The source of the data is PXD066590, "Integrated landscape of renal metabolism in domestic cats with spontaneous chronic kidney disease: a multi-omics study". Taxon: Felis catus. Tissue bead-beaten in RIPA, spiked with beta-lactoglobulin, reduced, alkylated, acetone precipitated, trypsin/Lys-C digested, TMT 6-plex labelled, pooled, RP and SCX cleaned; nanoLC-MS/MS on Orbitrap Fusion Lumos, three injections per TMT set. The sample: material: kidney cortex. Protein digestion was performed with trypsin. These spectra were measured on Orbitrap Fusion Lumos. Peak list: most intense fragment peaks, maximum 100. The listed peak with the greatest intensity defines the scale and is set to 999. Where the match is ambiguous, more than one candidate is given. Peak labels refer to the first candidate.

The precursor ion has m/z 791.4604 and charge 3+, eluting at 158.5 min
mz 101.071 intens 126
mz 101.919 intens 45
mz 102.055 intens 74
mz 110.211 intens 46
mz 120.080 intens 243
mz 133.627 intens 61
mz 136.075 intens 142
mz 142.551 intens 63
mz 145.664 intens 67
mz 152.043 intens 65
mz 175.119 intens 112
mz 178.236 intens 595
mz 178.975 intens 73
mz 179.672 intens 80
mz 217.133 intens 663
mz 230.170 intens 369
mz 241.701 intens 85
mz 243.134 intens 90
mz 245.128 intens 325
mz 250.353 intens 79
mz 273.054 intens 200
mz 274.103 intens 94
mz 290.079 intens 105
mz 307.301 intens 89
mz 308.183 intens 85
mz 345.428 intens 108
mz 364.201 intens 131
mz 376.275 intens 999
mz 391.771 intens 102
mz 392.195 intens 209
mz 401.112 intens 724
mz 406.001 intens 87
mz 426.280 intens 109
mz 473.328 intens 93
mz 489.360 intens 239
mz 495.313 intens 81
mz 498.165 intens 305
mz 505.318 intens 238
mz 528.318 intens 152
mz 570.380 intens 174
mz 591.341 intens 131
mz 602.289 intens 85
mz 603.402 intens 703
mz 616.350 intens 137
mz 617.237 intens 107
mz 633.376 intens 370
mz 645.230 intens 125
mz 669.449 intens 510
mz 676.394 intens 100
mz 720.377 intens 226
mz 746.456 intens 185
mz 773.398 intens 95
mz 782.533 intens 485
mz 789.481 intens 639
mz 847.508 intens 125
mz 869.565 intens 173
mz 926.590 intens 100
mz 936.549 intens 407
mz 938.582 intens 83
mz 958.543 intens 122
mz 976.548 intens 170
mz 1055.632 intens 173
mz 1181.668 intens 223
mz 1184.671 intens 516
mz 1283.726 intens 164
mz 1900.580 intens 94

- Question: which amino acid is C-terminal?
  Lysine, written K.

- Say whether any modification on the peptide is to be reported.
  Yes. To report: a TMT 6/10/11-plex tag on the N-terminus and a TMT 6/10/11-plex tag on K17.

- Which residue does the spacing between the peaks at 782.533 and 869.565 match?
  The two peaks differ by 87.032; this matches serine (S), residue mass 87.032.

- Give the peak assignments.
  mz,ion
101.071,imm Q
102.055,imm E
230.170,intact tag
274.103,int. SGE
308.183,y_3-H2O²⁺
376.275,y_1
505.318,y_2
570.380,b_3
616.350,y_3-NH3
633.376,y_3
669.449,b_4
746.456,y_4
782.533,b_5
847.508,y_5
869.565,b_6
926.590,b_7
958.543,y_15²⁺
976.548,y_6
1055.632,b_8
1184.671,b_9

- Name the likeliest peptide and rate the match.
  (+229.16)-VQLVLSGEEVLETLQEK(+229.16)
Estimated confidence: almost certain

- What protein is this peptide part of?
  Glutamate--cysteine ligase (GCLC, A0ABI7ZAQ6), residues 65 to 81.

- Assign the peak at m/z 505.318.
  The peak at m/z 505.318 belongs to y_2, i.e. the last 2 residues (EK), charge 1+.

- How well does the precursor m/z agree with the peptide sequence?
  Calculation gives m/z 791.4611, hence an error of -0.9 ppm.